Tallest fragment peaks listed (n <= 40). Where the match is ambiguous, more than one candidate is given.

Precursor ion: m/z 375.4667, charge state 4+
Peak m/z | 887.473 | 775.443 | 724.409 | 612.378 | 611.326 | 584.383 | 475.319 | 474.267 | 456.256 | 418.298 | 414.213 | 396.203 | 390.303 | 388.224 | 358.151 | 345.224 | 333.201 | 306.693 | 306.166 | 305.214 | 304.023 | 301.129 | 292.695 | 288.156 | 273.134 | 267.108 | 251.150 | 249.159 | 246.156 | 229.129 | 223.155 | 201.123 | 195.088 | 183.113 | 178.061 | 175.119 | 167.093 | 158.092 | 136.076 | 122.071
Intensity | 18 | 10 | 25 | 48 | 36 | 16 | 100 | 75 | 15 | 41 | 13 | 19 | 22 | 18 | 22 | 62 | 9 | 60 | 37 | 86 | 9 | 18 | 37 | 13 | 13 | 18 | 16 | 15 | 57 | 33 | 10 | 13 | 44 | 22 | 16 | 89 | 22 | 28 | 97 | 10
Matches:
  (tmtpro)-LGHYLHEVAR (almost certain, 99%)
Modifications: a TMTpro tag on the N-terminus
Monoisotopic mass: 1497.8377 Da
Mass error: +0.0 ppm
Share of listed intensity explained: 88%
Protein: Albumin (Alb, P02770)
Protein positions: 159-168
Protein's organism: Rattus norvegicus
Observed mass: 1497.838 Da
Cleavage: one end was not made by the enzyme
Residues the ladder does not order: none
Peak identities: 136.08 is imm Y; 158.09 is y(1)-NH3; 167.09 is int GH-CO; 175.12 is y(1); 195.09 is int GH; 223.16 is int LH-CO; 229.13 is y(2)-NH3; 246.16 is y(2); 251.15 is int LH; 267.11 is int HE; 273.13 is int HY-CO; 301.13 is int HY; 305.21 is tag ion; 306.17 is y(5)^2; 306.69 is b(3)^2; 345.22 is y(3); 358.15 is int GHY; 388.22 is b(4)^2; 390.30 is a(1); 414.21 is int HYL; 418.30 is b(1); 456.26 is y(4)-H2O; 474.27 is y(4); 475.32 is b(2); 584.38 is a(3); 611.33 is y(5); 612.38 is b(3); 724.41 is y(6); 775.44 is b(4); 887.47 is y(7)

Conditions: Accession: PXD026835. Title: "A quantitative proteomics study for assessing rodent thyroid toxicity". Taxon: Rattus norvegicus. The sample: strain: Wistar (RjHan:WI), male; material: liver; fraction: 2. Proteins were digested with trypsin. Spectra were recorded on Q Exactive HF using HCD fragmentation.